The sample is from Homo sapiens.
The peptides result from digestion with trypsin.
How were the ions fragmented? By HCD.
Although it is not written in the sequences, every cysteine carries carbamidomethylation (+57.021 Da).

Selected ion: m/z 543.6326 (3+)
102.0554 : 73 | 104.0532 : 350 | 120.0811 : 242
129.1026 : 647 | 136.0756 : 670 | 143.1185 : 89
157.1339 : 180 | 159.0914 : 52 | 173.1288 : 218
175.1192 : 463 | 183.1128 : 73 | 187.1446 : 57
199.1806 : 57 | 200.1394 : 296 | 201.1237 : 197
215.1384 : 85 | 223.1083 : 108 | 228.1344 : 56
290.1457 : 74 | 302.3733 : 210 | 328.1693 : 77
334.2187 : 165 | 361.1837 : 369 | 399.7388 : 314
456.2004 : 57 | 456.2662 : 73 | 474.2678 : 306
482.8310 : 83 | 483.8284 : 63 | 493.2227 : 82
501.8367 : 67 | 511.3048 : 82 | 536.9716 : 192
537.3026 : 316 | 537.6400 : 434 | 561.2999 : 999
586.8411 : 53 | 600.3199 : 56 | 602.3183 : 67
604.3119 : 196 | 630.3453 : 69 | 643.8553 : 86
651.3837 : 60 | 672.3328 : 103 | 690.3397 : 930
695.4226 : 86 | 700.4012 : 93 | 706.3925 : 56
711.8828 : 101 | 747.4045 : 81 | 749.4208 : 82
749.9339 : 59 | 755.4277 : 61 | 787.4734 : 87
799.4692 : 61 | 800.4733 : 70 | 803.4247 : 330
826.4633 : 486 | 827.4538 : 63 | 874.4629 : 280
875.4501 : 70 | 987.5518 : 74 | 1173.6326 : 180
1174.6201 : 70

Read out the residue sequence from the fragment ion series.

Charge 3+ and m/z 543.6326 put the neutral mass of the precursor at 1627.876 Da.

The y series is read from the C-terminus and starts from water plus a proton (19.018):
y1 175.1192: +156.1014 = R
y2 290.1457: +115.0265 = D
y3 361.1837: +71.0380 = A
y4 474.2678: +113.0841 = L/I
y5 561.2999: +87.0321 = S
y6 690.3397: +129.0398 = E
y7 803.4247: +113.0850 = L/I
y8 874.4629: +71.0382 = A
y9 987.5518: +113.0889 = L/I
y10 1173.6326: +186.0808 = W
End of the y ladder to MH+: 455.25 = a gap that this step does not resolve

For the b series, read from the N-terminus and start from a proton (1.007):
b? 328.1693: +327.1620 = a gap that this step does not resolve
b? 456.2662: +128.0969 = K
b? 755.4277: +299.1615 = a gap that could be L/I + W
b? 826.4633: +71.0356 = A

These steps get as far as {327.1620}KWLALESLADR, leaving the gaps open. I and L are not distinguished.

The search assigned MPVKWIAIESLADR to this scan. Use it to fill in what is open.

- MPV: calculated 327.162, observed 327.1620
Its calculated mass is 1627.876 Da, and the precursor gives 1627.876.

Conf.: very strong, 99%
Marked peaks: 561.2999 y5+, 690.3397 y6+, 826.4633 b7+, 175.1192 y1+, 361.1837 y3+, 104.0532 imm. M, 803.4247 y7+, 474.2678 y4+, 874.4629 y8+, 173.1288 SL-CO internal, 201.1237 SL internal, 1173.6326 y10+, 672.3328 y6-H2O+, 695.4226 PVKWIA internal, 511.3048 PVKW internal, 749.4208 y13++, 328.1693 b3+, 290.1457 y2+, 987.5518 y9+, 102.0554 imm. E, 183.1128 SL-H2O internal, 456.2662 b4+, 755.4277 b6+, 159.0914 imm. W